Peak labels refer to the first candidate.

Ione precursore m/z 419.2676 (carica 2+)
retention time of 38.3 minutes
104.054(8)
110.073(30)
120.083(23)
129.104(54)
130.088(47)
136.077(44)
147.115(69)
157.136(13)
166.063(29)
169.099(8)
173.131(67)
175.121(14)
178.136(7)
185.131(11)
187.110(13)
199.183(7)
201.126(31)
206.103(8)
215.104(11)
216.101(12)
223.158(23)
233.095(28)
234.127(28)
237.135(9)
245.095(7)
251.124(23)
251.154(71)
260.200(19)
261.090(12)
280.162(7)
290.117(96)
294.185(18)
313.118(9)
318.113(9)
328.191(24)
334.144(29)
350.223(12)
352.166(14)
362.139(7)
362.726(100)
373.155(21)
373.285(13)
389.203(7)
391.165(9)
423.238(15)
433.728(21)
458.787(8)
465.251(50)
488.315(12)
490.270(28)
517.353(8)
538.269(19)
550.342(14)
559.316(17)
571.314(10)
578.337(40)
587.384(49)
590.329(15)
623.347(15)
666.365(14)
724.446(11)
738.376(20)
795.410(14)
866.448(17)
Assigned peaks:
y6++ 362.726
b2 251.154
y1 147.115
y1-H2O 129.104
b4 465.251
y5 587.384
y1-NH3 130.088
b5 578.337
Imm-H 110.073
int. VDI 328.191
a2 223.158
y2 260.200
a5 550.342
int. HVD 352.166
y3 373.285
y4 488.315
b3 350.223
y6 724.446
Rank 1: LHVDIIK
Reliability: 99%
Modifications: none
Formula: C39H68N10O10
Monoisotopic mass: 836.5120 Da
Error: +10.3 ppm
Backbone bonds with an ion: 6 of 6
Measured neutral mass: 836.521 Da
Order taken from the database: none

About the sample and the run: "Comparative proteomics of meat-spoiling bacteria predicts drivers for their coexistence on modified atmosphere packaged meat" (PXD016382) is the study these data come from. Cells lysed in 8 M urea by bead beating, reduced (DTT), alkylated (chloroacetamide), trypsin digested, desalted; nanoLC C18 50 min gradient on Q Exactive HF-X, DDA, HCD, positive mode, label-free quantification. The sample: material: bacterial cells; medium: meat simulation medium; time: exponential growth phase. The peptides result from digestion with trypsin. Measured on Q Exactive HF-X (HCD).